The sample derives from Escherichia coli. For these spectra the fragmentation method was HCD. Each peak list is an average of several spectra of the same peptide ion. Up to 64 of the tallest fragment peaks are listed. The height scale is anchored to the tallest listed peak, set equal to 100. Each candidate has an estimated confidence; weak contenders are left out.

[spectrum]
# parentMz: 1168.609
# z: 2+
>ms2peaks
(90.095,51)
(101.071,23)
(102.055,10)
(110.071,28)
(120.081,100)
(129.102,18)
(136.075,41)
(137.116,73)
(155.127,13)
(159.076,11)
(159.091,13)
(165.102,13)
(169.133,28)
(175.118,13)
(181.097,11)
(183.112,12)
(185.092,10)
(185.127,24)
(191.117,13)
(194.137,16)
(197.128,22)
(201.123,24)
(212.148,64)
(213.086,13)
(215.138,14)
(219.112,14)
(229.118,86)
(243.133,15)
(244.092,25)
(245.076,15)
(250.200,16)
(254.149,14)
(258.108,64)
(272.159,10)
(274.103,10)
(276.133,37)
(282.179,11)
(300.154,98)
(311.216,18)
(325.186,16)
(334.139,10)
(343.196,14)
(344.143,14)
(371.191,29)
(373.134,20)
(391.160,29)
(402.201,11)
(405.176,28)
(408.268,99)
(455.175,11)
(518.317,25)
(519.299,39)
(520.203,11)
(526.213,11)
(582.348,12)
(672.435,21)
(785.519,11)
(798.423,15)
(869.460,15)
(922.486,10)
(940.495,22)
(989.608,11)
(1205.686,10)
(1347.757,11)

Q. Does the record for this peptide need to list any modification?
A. Yes - a heavy SILAC label on K17 and a heavy SILAC label on K22.

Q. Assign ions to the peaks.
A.
mz,ion
101.071,imm. Q
102.055,imm. E
120.081,imm. F
137.116,y1-H2O
155.127,y1
159.076,AS internal
169.133,PV-CO internal
191.117,AF-CO internal
194.137,y2-H2O
197.128,PV internal
201.123,a2
212.148,y2
219.112,AF internal
229.118,b2
244.092,QD internal
245.076,DE internal
250.200,LK[+8.0142] internal
254.149,PVG internal
258.108,DAA internal
272.159,a3
274.103,SEG internal
276.133,FQ internal
300.154,b3
311.216,y3
325.186,QPV internal
334.139,EGF internal
343.196,a4
344.143,DEV internal
371.191,b4
373.134,QDE internal
391.160,FQD internal
405.176,DAAF internal
408.268,y4
519.299,y5-NH3
520.203,FQDE internal
672.435,y6
785.519,y7
989.608,y9
1205.686,y11
1347.757,y13

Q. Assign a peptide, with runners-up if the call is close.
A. IDAAFQDEVAASEGFLK[+8.0142]QPVGK[+8.0142] - confident